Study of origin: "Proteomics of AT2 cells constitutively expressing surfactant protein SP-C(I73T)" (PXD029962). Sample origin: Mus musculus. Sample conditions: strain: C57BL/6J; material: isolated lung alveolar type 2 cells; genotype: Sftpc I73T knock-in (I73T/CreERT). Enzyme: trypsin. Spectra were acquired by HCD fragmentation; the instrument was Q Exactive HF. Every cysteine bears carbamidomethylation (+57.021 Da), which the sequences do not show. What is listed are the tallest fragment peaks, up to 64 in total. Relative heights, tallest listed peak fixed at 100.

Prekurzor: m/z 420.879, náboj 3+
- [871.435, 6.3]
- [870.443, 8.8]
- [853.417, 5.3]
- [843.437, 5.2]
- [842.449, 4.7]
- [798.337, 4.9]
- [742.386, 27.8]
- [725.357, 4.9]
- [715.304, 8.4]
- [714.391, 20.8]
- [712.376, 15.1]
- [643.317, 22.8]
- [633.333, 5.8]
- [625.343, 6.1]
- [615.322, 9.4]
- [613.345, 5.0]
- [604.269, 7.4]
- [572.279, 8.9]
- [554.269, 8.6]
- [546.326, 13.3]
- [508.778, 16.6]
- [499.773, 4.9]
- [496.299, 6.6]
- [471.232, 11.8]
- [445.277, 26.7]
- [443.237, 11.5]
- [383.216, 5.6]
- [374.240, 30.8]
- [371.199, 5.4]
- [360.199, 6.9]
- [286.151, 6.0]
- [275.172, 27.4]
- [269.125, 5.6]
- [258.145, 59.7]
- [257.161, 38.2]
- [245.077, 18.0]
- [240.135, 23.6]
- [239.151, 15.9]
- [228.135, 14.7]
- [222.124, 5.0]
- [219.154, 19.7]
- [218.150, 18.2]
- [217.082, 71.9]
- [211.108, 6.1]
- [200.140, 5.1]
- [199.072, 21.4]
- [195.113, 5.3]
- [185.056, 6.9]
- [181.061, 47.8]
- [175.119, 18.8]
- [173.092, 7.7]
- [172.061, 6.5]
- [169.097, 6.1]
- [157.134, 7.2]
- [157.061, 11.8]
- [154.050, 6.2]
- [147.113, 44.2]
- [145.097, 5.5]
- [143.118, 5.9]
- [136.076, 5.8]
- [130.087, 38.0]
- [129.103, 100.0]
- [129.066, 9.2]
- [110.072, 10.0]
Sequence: DEERGQTAVQK (0.99)
Modified residues: none
Bond coverage: 6 of 10
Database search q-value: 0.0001
Organism: Mus musculus
Observed mass: 1259.615 Da
Ions assigned: 129.103 y1-H2O, 130.087 y1-NH3, 147.113 y1, 217.082 a2, 245.077 b2, 257.161 y2-H2O, 258.145 y2-NH3, 275.172 y2, 374.240 y3, 443.237 RGQT internal, 445.277 y4, 471.232 ERGQ internal, 499.773 y9-H2O²⁺, 508.778 y9²⁺, 546.326 y5, 715.304 b6, 798.337 b7-H2O